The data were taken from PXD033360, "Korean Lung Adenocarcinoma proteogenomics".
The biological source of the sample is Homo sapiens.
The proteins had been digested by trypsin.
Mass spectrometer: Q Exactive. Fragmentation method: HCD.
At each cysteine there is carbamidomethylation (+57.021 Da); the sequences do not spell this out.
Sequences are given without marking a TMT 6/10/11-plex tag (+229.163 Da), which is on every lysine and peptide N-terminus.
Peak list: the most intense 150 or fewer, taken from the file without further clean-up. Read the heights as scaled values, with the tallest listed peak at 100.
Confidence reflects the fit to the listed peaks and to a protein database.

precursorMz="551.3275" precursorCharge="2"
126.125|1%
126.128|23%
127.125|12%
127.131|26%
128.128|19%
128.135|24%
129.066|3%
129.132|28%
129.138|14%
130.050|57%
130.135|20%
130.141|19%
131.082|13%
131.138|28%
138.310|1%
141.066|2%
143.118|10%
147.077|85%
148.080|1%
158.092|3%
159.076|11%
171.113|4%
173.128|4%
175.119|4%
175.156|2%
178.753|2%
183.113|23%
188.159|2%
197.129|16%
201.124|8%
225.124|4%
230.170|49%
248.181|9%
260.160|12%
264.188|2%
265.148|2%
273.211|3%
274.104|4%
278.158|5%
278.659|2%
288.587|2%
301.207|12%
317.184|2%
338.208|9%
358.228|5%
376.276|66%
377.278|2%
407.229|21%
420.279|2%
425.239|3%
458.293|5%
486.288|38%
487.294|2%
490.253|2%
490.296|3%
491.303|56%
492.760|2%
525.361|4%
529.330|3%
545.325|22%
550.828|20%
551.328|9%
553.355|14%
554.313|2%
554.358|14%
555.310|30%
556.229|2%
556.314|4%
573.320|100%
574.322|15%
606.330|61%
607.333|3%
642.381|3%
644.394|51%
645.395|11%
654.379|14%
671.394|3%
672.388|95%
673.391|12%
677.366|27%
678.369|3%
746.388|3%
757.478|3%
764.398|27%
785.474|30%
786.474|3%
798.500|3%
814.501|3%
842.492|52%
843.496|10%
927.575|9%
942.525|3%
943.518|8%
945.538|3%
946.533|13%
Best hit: AGQSVIGLQ
Assignment confidence: 99%
Formula: C45[13C]4H85N12[15N]O15; Matched intensity: 62%; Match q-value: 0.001; Source protein: Calponin-3 (CNN3, Q15417); Protein positions: 159-167; Protein's organism: Homo sapiens; Precursor neutral mass: 1100.640 Da; Specificity: one end was not made by the enzyme; Stretches of unproven order: none
Annotation:
reporter: 126.125
reporter: 126.128
reporter: 127.125
reporter: 127.131
reporter: 128.128
reporter: 128.135
y1-H2O: 129.066
reporter: 129.132
reporter: 129.138
reporter: 130.135
reporter: 130.141
reporter: 131.138
internal-IG-CO: 143.118
y1: 147.077
y1 isotope: 148.080
internal-IG: 171.113
whole tag: 230.170
y2: 260.160
a1: 273.211
b1: 301.207
y3: 317.184
b2: 358.228
a3: 458.293
b3: 486.288
b3 isotope: 487.294
y5: 529.330
a4: 545.325
parent²⁺: 551.328
b4-H2O: 555.310
b4-H2O isotope: 556.314
b4: 573.320
b4 isotope: 574.322
a5: 644.394
a5 isotope: 645.395
b5-H2O: 654.379
b5: 672.388
b5 isotope: 673.391
a6: 757.478
b6: 785.474
b6 isotope: 786.474
a7: 814.501
b7: 842.492
b7 isotope: 843.496